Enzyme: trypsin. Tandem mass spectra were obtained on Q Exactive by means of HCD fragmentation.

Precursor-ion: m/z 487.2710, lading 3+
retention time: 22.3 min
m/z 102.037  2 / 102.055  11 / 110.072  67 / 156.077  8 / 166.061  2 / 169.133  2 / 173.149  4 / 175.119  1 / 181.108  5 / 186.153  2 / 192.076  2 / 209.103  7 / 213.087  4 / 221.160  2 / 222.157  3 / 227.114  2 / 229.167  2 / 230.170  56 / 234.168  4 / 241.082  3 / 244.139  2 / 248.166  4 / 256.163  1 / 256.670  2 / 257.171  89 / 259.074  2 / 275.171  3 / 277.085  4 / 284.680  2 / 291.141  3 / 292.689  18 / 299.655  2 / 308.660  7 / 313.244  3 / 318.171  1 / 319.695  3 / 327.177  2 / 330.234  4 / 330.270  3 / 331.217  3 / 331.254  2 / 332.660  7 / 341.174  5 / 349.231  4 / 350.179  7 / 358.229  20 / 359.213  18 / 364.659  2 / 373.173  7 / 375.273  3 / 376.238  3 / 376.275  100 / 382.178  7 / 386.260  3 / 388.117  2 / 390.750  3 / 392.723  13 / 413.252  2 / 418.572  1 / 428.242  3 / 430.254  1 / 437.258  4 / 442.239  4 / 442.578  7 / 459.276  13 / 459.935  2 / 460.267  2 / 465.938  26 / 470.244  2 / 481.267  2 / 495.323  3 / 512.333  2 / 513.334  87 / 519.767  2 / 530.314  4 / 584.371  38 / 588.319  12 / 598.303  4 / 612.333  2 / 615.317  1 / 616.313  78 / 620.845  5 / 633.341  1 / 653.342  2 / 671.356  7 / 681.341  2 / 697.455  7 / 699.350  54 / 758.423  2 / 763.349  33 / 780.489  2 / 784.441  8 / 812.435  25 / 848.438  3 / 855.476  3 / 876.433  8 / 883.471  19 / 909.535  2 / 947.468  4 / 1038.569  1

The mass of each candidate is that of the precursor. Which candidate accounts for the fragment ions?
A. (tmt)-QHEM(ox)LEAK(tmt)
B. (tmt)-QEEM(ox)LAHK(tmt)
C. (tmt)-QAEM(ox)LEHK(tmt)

B, which is (tmt)-QEEM(ox)LAHK(tmt).

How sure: 0.99
Peak annotations: E immonium = 102.06; H immonium = 110.07; internal AH-CO = 181.11; internal AH = 209.10; intact tag = 230.17; y2++ = 257.17; internal EM(ox)-H2O = 259.07; internal EM(ox) = 277.09; y3++ = 292.69; a1 = 330.23; y4++ = 349.23; b1 = 358.23; y1 = 376.28; a2 = 459.28; prec-CH4SO+++ = 465.94; b2-NH3 = 470.24; prec-H2O+++ = 481.27; y2-H2O = 495.32; y2 = 513.33; y3 = 584.37; a3 = 588.32; b3-H2O = 598.30; b3 = 616.31; y4 = 697.46; b4-CH4SO = 699.35; b4 = 763.35; y5-CH4SO = 780.49; b5-CH4SO = 812.44; a5 = 848.44; b5 = 876.43; b6-CH4SO = 883.47; y6-CH4SO = 909.54; b6 = 947.47